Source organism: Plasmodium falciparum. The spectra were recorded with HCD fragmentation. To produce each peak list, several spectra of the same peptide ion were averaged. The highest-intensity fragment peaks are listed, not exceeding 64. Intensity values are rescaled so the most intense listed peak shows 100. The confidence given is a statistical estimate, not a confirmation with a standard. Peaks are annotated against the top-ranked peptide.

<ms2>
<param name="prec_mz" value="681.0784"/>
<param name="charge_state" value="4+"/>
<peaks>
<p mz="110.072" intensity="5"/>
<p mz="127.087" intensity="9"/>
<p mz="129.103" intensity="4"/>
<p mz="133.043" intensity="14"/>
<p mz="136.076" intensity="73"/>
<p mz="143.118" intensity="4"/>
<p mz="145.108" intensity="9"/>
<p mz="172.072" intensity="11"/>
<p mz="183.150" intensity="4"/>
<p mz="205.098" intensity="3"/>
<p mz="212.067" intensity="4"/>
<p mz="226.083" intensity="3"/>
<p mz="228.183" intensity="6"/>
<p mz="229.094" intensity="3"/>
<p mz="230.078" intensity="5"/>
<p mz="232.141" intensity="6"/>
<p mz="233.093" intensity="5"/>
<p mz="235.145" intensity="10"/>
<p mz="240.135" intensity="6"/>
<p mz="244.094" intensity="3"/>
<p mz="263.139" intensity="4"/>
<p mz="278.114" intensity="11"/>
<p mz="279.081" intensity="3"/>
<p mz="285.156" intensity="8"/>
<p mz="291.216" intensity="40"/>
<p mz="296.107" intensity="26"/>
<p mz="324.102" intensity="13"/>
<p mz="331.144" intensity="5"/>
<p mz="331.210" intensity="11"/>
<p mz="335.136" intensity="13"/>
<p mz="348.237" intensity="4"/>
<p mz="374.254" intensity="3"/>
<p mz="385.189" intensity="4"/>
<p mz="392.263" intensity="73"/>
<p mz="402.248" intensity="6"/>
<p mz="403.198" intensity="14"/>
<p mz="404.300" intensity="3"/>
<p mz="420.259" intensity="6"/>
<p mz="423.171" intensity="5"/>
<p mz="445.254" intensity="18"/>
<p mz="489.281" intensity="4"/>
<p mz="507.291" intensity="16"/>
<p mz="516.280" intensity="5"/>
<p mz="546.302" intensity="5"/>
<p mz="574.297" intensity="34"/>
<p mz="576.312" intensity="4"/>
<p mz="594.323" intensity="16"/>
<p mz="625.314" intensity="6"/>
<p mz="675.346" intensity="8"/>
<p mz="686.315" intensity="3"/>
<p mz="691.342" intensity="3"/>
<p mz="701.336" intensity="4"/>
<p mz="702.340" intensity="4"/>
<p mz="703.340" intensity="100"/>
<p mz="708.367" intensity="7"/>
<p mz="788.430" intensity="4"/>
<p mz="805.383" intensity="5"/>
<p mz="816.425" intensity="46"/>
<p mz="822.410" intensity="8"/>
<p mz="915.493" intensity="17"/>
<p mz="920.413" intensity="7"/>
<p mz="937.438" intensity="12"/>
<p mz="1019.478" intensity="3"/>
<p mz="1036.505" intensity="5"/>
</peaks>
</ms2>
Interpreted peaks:
133.04: imm(C(cam))
136.08: imm(Y)
145.11: intact tag
172.07: internal NG
226.08: internal NE-H2O
229.09: internal NN
230.08: internal DN
232.14: b1+
235.15: internal VY-CO
244.09: internal NE
263.14: internal VY
278.11: internal YN
285.16: internal NGI
291.22: y1+
296.11: internal C(cam)Y-CO
324.10: internal C(cam)Y
331.14: internal GIC(cam)
331.21: b2+
335.14: internal YNG
374.25: y2-H2O+
392.26: y2+
403.20: y6-NH3++
423.17: internal C(cam)YV
445.25: b3+
489.28: y3-H2O+
507.29: y3+
546.30: a4+
574.30: b4+
576.31: y4-H2O+
594.32: y4+
675.35: a5+
686.32: b5-NH3+
691.34: y5-NH3+
703.34: b5+
708.37: y5+
788.43: a6+
805.38: y6-NH3+
816.43: b6+
822.41: y6+
915.49: b7+
920.41: y7-NH3+
937.44: y7+
1019.48: y8-NH3+
1036.51: y8+
Rank 1: (itraq4)-SVNEEIVYNGIC(cam)YVDNNSDTK(itraq4)
ID confidence: near certain, 99%
PTMs: an iTRAQ 4-plex tag on the N-terminus, carbamidomethylation on C12 and an iTRAQ 4-plex tag on K21; Formula: C110[13C]6H181N29[15N]2O42S; Matched intensity: 88%